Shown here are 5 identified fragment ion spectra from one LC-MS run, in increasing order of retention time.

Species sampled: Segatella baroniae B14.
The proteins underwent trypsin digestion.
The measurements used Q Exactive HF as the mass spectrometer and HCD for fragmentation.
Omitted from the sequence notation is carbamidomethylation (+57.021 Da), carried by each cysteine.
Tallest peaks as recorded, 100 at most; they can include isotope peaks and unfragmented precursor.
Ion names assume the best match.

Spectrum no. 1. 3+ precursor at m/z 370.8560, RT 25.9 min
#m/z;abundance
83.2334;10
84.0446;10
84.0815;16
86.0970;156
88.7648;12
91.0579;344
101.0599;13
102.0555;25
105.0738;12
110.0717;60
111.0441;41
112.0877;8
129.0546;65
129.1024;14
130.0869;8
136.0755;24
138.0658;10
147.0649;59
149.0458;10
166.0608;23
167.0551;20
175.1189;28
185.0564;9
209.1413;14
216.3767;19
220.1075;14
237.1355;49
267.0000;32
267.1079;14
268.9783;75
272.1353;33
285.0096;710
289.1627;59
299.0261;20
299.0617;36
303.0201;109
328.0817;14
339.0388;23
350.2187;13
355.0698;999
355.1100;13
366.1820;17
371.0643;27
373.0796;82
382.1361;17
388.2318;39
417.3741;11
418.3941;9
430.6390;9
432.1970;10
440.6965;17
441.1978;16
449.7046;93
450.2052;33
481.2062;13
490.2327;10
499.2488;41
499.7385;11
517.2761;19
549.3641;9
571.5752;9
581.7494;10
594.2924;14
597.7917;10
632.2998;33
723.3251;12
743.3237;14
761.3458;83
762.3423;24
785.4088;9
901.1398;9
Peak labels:
84.0446,E-H2O immonium
86.0970,L/I immonium
102.0555,E immonium
110.0717,H immonium
112.0877,R-NH3 immonium
175.1189,y1
272.1353,y2-NH3
289.1627,y2
350.2187,b3
388.2318,y3
440.6965,y7-H2O²⁺
441.1978,y7-H2O²⁺ isotope
449.7046,y7²⁺
450.2052,y7²⁺ isotope
490.2327,y8-H2O²⁺
517.2761,y4
594.2924,b5
632.2998,y5
723.3251,b6
743.3237,y6-H2O
761.3458,y6
762.3423,y6 isotope
Candidate: IVHEDEVNR - very strong, 99%
Explained intensity: 20% | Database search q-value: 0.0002 | Source protein: Acyltransferase domain protein (PBR_2365, D8DU90) | Neutral mass: 1109.546 Da

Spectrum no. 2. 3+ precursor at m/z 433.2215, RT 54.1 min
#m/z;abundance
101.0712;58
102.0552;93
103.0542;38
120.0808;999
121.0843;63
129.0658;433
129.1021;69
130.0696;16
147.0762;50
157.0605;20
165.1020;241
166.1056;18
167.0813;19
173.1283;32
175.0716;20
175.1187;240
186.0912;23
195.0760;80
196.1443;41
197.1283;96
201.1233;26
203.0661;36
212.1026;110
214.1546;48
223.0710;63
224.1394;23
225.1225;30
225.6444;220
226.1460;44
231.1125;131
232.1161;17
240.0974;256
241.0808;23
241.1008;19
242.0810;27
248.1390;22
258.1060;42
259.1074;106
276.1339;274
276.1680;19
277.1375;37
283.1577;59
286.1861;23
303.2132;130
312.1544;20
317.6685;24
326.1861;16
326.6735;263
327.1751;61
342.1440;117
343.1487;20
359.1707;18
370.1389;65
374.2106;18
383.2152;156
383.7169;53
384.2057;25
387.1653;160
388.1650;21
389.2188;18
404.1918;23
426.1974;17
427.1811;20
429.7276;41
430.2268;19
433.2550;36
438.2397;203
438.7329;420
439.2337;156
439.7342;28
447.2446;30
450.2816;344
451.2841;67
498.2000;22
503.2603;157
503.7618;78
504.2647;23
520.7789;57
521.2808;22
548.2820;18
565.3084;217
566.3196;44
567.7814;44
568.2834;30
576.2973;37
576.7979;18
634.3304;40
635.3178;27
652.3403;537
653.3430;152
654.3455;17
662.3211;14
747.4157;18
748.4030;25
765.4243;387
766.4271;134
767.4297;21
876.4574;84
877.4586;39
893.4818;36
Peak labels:
101.0712,Q immonium
102.0552,a1
120.0808,F immonium
121.0843,F immonium isotope
173.1283,internal LS-CO
175.0716,internal SD-CO
175.1187,y1
201.1233,internal LS
203.0661,internal SD
225.6444,y3²⁺
226.1460,y3²⁺ isotope
240.0974,b2-H2O
241.0808,b2-NH3
241.1008,b2-H2O isotope
248.1390,internal QF-CO
258.1060,b2
276.1339,internal QF
276.1680,internal FK
277.1375,internal QF isotope
283.1577,y4²⁺
286.1861,y2-NH3
303.2132,y2
317.6685,y5-H2O²⁺
326.6735,y5²⁺
327.1751,y5²⁺ isotope
374.2106,y6-H2O²⁺
383.2152,y6²⁺
383.7169,y6²⁺ isotope
387.1653,b3-H2O
388.1650,b3-H2O isotope
389.2188,internal FQL
404.1918,internal QFQ
438.2397,y7-H2O²⁺
438.7329,y7-NH3²⁺
439.2337,y7-NH3²⁺ isotope
439.7342,y7-NH3²⁺ 2nd isotope
447.2446,y7²⁺
450.2816,y3
451.2841,y3 isotope
520.7789,y8²⁺
521.2808,y8²⁺ isotope
548.2820,y4-NH3
565.3084,y4
576.2973,y9-NH3²⁺
576.7979,y9-NH3²⁺ isotope
634.3304,y5-H2O
635.3178,y5-NH3
652.3403,y5
653.3430,y5 isotope
654.3455,y5 2nd isotope
747.4157,y6-H2O
748.4030,y6-NH3
765.4243,y6
766.4271,y6 isotope
767.4297,y6 2nd isotope
876.4574,y7-NH3
877.4586,y7-NH3 isotope
893.4818,y7
Candidate: EQFQLSDFKR - very strong, 99%
Explained intensity: 73% | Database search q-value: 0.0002 | Source protein: Small ribosomal subunit protein uS10 (rpsJ, D8E062) | Neutral mass: 1296.643 Da

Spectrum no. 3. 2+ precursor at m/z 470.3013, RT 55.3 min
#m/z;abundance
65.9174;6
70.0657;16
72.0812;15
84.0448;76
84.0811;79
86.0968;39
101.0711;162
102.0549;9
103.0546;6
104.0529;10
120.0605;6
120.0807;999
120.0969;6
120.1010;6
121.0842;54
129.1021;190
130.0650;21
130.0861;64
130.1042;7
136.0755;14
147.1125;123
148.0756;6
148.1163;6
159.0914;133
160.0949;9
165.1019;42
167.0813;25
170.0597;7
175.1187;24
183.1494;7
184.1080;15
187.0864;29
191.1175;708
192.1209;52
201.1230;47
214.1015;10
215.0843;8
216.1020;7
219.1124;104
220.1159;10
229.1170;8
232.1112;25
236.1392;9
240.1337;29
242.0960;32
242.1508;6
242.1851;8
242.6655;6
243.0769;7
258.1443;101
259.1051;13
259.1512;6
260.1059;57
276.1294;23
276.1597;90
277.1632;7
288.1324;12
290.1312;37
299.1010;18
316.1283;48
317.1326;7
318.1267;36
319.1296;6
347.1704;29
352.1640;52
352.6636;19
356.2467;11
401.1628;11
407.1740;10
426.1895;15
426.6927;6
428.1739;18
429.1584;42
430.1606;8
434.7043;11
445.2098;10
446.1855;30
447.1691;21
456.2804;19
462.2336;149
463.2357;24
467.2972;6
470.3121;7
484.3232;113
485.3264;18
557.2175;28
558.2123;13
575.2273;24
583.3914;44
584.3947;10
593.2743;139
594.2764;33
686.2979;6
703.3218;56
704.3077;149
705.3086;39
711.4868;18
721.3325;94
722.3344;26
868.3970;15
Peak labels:
70.0657,P immonium
72.0812,V immonium
84.0811,K-NH3 immonium
86.0968,L/I immonium
175.1187,y1
201.1230,a2
229.1170,b2
242.6655,y4²⁺
356.2467,y6²⁺
456.2804,b4
467.2972,y4-NH3
484.3232,y4
485.3264,y4 isotope
583.3914,y5
584.3947,y5 isotope
711.4868,y6
Candidate: DLKVPVLR - strong, 90%
Explained intensity: 9% | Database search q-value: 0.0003 | Source protein: non-reducing end alpha-L-arabinofuranosidase (PBR_2547, D8DYQ2) | Neutral mass: 938.588 Da
Likely interfering peptide: AFQMWEK, charge 2, m/z 470.22; its peaks: y1 147.1125, b2 219.1124, b3 347.1704, y3 462.2336, y4 593.2743, y5 721.3325, y6 868.3970

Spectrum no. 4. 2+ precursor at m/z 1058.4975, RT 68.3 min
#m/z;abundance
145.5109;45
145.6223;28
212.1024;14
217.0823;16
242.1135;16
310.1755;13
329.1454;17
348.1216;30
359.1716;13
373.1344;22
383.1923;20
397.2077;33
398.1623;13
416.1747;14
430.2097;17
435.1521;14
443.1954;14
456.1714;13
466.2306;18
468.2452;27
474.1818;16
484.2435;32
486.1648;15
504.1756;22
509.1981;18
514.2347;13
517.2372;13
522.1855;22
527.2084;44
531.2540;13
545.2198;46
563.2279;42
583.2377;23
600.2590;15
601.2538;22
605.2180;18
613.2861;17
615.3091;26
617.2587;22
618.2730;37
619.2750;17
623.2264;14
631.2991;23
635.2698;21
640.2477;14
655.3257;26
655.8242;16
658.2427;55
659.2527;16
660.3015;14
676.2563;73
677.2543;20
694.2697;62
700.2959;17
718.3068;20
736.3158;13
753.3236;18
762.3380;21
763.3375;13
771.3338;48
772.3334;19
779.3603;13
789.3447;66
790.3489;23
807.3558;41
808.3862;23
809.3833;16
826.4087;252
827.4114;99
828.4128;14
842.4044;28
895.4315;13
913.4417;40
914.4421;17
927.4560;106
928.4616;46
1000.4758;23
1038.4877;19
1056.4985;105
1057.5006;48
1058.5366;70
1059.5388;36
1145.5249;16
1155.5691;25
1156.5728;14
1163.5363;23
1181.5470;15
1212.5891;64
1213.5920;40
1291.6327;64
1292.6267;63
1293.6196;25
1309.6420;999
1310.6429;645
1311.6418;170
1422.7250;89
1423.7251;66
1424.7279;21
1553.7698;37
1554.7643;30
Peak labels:
212.1024,internal PN
217.0823,internal SE
242.1135,b3-H2O
310.1755,y2
329.1454,b4-H2O
348.1216,internal SEM
359.1716,internal PNF
383.1923,internal PGVE
397.2077,y3
416.1747,b5-H2O
430.2097,internal PNFA
435.1521,internal SSEM
468.2452,y4
484.2435,internal PGVET
517.2372,internal PNFAS
545.2198,b6-H2O
563.2279,b6
615.3091,y5
655.3257,y12²⁺
655.8242,y12²⁺ isotope
676.2563,b7-H2O
677.2543,b7-H2O isotope
694.2697,b7
779.3603,a8
789.3447,b8-H2O
790.3489,b8-H2O isotope
807.3558,b8
826.4087,y7
827.4114,y7 isotope
828.4128,y7 2nd isotope
927.4560,y8
928.4616,y8 isotope
1038.4877,y9-H2O
1056.4985,y9
1057.5006,y9 isotope
1155.5691,y10
1156.5728,y10 isotope
1212.5891,y11
1213.5920,y11 isotope
1291.6327,y12-H2O
1292.6267,y12-H2O isotope
1293.6196,y12-H2O 2nd isotope
1309.6420,y12
1310.6429,y12 isotope
1311.6418,y12 2nd isotope
1422.7250,y13
1423.7251,y13 isotope
1424.7279,y13 2nd isotope
1553.7698,y14
1554.7643,y14 isotope
Candidate: ATSSSEMLPGVETPNFASYK - very strong, 99%
Explained intensity: 77% | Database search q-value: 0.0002 | Source protein: Putative outer membrane protein (PBR_0630, D8DZM3) | Neutral mass: 2114.980 Da

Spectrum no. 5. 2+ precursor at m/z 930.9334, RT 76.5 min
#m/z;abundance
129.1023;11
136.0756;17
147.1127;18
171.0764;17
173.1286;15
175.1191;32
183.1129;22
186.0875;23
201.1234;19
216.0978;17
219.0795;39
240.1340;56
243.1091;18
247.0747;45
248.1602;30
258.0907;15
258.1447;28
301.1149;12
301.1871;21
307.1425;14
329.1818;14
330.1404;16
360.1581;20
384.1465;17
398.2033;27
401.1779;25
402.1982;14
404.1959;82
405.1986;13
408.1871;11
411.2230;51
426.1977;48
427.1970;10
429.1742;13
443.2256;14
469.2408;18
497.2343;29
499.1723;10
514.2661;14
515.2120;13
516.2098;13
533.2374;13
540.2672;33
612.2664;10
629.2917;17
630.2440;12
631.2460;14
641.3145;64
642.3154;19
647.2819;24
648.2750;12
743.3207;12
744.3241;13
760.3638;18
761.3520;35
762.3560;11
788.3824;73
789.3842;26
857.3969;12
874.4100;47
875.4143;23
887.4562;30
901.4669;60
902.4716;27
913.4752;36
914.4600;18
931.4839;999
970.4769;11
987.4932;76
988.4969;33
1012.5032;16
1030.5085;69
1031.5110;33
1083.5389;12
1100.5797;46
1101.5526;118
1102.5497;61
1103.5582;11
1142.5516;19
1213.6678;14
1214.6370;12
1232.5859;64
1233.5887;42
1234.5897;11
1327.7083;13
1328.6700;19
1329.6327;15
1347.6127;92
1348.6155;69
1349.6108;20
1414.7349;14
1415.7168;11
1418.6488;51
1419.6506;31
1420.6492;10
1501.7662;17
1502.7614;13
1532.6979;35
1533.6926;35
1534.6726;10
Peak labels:
129.1023,y1-H2O
136.0756,Y immonium
147.1127,y1
173.1286,a2
183.1129,b2-H2O
186.0875,internal AN
201.1234,b2
216.0978,internal SGA
240.1340,b3-H2O
243.1091,internal GAN
248.1602,y2
258.1447,b3
301.1149,internal NAD
301.1871,a4
329.1818,b4
330.1404,internal SGAN
411.2230,y3
426.1977,b5-NH3
427.1970,b5-NH3 isotope
443.2256,b5
497.2343,b6-NH3
514.2661,b6
540.2672,y4
612.2664,b7-NH3
629.2917,b7
641.3145,y5
642.3154,y5 isotope
788.3824,y6
789.3842,y6 isotope
901.4669,y7
902.4716,y7 isotope
1012.5032,y8-H2O
1030.5085,y8
1031.5110,y8 isotope
1083.5389,y9-H2O
1101.5526,y9
1102.5497,y9 isotope
1103.5582,y9 2nd isotope
1232.5859,y10
1233.5887,y10 isotope
1234.5897,y10 2nd isotope
1347.6127,y11
1348.6155,y11 isotope
1349.6108,y11 2nd isotope
1418.6488,y12
1419.6506,y12 isotope
1420.6492,y12 2nd isotope
1532.6979,y13
1533.6926,y13 isotope
Candidate: LSGANADMAELFTEYTK - very strong, 99%
Explained intensity: 44% | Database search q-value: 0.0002 | Source protein: Redoxin family (PBR_0099, D8E0P9) | Neutral mass: 1859.852 Da
Likely interfering peptide: DMLSSNLILNLNEPCK, charge 2, m/z 930.96; its peaks: b2 247.0747, y2 307.1425, b3 360.1581, y3 404.1959, y4 533.2374, y5 647.2819, y6 760.3638, b7 761.3520, y7 874.4100, y8 987.4932, y9 1100.5797, y10 1213.6678, b11 1214.6370, y11 1327.7083, y12 1414.7349, y13 1501.7662